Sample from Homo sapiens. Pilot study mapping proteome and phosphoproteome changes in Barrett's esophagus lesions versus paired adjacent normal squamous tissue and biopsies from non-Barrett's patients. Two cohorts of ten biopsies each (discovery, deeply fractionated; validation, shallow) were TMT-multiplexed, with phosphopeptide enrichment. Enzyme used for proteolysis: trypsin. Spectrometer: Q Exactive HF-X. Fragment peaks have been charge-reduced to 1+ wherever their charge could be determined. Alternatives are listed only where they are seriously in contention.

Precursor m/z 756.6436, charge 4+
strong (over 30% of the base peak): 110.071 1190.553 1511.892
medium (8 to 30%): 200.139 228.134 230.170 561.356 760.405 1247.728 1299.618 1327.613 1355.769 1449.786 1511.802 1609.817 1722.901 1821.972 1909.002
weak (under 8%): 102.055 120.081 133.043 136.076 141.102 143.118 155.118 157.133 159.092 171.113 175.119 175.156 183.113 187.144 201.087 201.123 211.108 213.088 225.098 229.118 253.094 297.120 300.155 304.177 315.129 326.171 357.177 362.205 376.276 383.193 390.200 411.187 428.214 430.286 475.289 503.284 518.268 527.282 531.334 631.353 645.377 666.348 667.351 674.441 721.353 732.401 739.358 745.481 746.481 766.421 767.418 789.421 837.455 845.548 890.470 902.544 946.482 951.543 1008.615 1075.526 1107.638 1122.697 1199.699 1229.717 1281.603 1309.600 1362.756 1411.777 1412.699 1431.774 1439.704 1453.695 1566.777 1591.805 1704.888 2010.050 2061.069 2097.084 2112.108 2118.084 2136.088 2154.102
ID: NLEAVETLGSTSVIC[Carbamidomethyl]SDK[TMT6plex]TGTLTQNR
Estimated probability: 0.99
Close rivals: none close
Calculated monoisotopic mass: 3022.5444 Da; Precursor error: +0.3 ppm; Explained intensity: 37%; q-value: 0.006; Taxon: Homo sapiens; Measured neutral mass: 3022.545 Da
Interpreted peaks: 102.06 is E immonium, 133.04 is C(cam) immonium, 175.12 is y1, 200.14 is a2, 211.11 is b2-17, 228.13 is b2, 230.17 is cleaved tag, 300.16 is internal-EAV, 357.18 is b3, 411.19 is b4-17, 428.21 is b4, 518.27 is y4, 527.28 is b5, 631.35 is y5, 732.40 is y6, 739.36 is b7-18, 789.42 is y7, 890.47 is y8, 1229.72 is y9-18, 1247.73 is y9, 1362.76 is y10, 1431.77 is y11-18, 1449.79 is y11, 1591.81 is y12-18, 1609.82 is y12, 1704.89 is y13-18, 1722.90 is y13, 1821.97 is y14, 1909.00 is y15, 2010.05 is y16, 2097.08 is y17, 2136.09 is y18-18, 2154.10 is y18